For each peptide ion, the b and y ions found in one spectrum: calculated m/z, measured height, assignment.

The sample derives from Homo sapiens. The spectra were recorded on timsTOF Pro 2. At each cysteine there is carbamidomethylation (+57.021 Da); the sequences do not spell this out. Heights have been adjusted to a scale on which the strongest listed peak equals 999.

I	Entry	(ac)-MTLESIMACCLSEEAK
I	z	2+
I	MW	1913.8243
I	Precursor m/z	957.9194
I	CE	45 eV
Product m/z	Relative intensity	label
275.106	999	b2
388.190	358	b3
476.235	382	y4
517.233	173	b4
563.267	62	y5
604.265	210	b5
676.351	74	y6
717.349	413	b6
996.412	62	y8
1067.450	191	y9
1198.490	308	y10
1311.574	166	y11
1398.606	62	y12
$$$$

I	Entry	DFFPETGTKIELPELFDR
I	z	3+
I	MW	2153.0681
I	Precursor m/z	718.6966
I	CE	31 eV
Product m/z	Relative intensity	label
263.103	999	b2
388.701	856	y6²⁺
437.214	779	y3
445.243	156	y7²⁺
550.298	130	y4
776.394	143	y6
872.959	675	y15²⁺
946.494	726	y16²⁺
$$$$

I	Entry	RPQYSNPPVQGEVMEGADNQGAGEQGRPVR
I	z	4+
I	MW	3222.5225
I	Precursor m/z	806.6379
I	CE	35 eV
Product m/z	Relative intensity	label
254.161	28	b2
356.714	124	y6²⁺
371.240	59	y3
373.683	152	b6²⁺
382.220	47	b3
421.236	15	y7²⁺
422.209	287	b7²⁺
449.746	47	y8²⁺
470.735	204	b8²⁺
485.265	49	y9²⁺
513.776	67	y10²⁺
520.270	129	b9²⁺
545.283	15	b4
577.805	90	y11²⁺
584.299	206	b10²⁺
584.363	40	y5
612.810	207	b11²⁺
632.315	181	b5
634.826	72	y12²⁺
677.331	219	b12²⁺
692.340	137	y13²⁺
712.421	86	y6
726.865	187	b13²⁺
727.858	65	y14²⁺
746.358	999	b6
756.369	334	y15²⁺
792.385	32	b14²⁺
820.890	211	y16²⁺
843.411	115	b7
856.907	38	b15²⁺
885.417	55	b16²⁺
886.411	255	y17²⁺
920.936	22	b17²⁺
935.945	149	y18²⁺
1000.466	158	y19²⁺
1028.977	320	y20²⁺
1039.532	196	b9
1093.006	201	y21²⁺
1099.500	76	b20²⁺
1142.540	56	y22²⁺
1167.591	59	b10
1191.067	74	y23²⁺
1192.040	36	b23²⁺
1239.593	35	y24²⁺
1268.645	35	y12
1353.655	13	b12
1452.723	54	b13
1454.709	49	y14
$$$$